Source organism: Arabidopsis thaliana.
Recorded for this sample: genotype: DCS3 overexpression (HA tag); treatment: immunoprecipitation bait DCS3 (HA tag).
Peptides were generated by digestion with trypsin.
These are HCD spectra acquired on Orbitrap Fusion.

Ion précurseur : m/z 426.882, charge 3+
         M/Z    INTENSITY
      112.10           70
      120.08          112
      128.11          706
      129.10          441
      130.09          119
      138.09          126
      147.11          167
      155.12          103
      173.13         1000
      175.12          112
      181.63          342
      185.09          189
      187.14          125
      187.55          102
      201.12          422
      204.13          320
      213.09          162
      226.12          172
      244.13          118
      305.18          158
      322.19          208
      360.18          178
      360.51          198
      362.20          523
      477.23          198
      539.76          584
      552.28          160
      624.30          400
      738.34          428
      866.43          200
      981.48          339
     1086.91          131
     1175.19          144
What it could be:
* VTPDKNFDGTGK (almost certain)
Modified residues: none | Calculated mass: 1277.6252 Da | Backbone bonds with an ion: 9 of 11 | Order taken from the database: V1-T2, P3-D4
Ion assignments: 173.13 is a2, 539.76 is y10^2+, 362.20 is y4, 129.10 is y1-H2O, 738.34 is y7, 201.12 is b2, 624.30 is y6, 204.13 is y2, 866.43 is y8, 477.23 is y5, 360.51 is y10^3+ 13C, 185.09 is internal-PD-CO, 360.18 is y10^3+, 147.11 is y1, 213.09 is internal-PD, 305.18 is y3, 130.09 is y1-NH3, 244.13 is internal-DK, 120.08 is Imm-F